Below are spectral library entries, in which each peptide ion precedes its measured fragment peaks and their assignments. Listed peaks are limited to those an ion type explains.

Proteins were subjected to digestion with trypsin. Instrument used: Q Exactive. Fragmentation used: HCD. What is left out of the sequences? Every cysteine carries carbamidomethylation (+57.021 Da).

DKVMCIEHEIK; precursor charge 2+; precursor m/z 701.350
129.102/911 y1-H2O
130.086/158 y1-NH3
147.113/345 y1
226.119/391 b2-H2O
244.129/600 b2
260.197/388 y2
325.187/356 b3-H2O
343.198/455 b3
526.300/369 y4
571.750/171 b9++
655.342/202 y5
768.429/215 y6
928.455/737 y7
1013.454/148 b8
1059.496/999 y8
1158.559/588 y9
Estimated probability: 0.99

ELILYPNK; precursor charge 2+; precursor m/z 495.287
102.056/43 a1
129.102/91 y1-H2O
136.075/94 imm. Y
147.113/41 y1
199.180/107 LI-CO internal
212.103/174 PN internal
215.139/496 a2
225.123/73 b2-H2O
227.176/70 LI internal
233.129/29 YP-CO internal
243.134/218 b2
244.130/51 y2-NH3
249.160/62 LY-CO internal
261.125/43 YP internal
261.156/138 y2
277.155/40 LY internal
338.209/123 b3-H2O
340.199/72 y3-H2O
341.180/105 y3-NH3
356.219/43 b3
358.209/999 y3
503.262/60 y4-H2O
521.273/403 y4
634.357/216 y5
747.441/159 y6
Estimated probability: 0.99

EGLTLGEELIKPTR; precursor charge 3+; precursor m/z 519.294
102.056/112 a1
143.118/57 GL-CO internal
159.076/119 a2
169.061/118 b2-H2O
171.113/62 GL internal
175.119/80 y1
187.071/438 b2
187.144/451 LT-CO internal
197.128/69 LT-H2O internal
215.139/170 LT internal
272.160/80 a3
282.144/84 b3-H2O
300.156/75 b3
316.114/240 GEE internal
364.245/74 y6++
373.219/456 y3
383.192/304 b4-H2O
401.202/83 b4
419.761/88 y7-H2O++
428.766/156 y7++
429.197/180 LGEE internal
484.286/74 y4-NH3
493.287/92 y8++
501.315/477 y4
514.285/47 b5
521.799/999 y9++
578.340/368 y10++
614.399/471 y5
628.864/190 y11++
727.483/247 y6
856.526/185 y7
985.566/51 y8
1042.589/340 y9
Estimated probability: 0.99

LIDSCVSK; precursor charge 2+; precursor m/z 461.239
129.102/249 y1-H2O
130.087/54 y1-NH3
133.043/94 imm. C(cam)
147.113/108 y1
199.181/791 a2
216.134/37 y2-H2O
227.175/85 b2
234.145/198 y2
248.070/28 SC internal
333.214/87 y3
345.087/115 DSC-H2O internal
347.138/39 SCV internal
363.096/150 DSC internal
493.244/68 y4
580.275/211 y5
677.292/52 y6-H2O
678.280/29 y6-NH3
695.304/999 y6
808.388/265 y7
Estimated probability: 0.99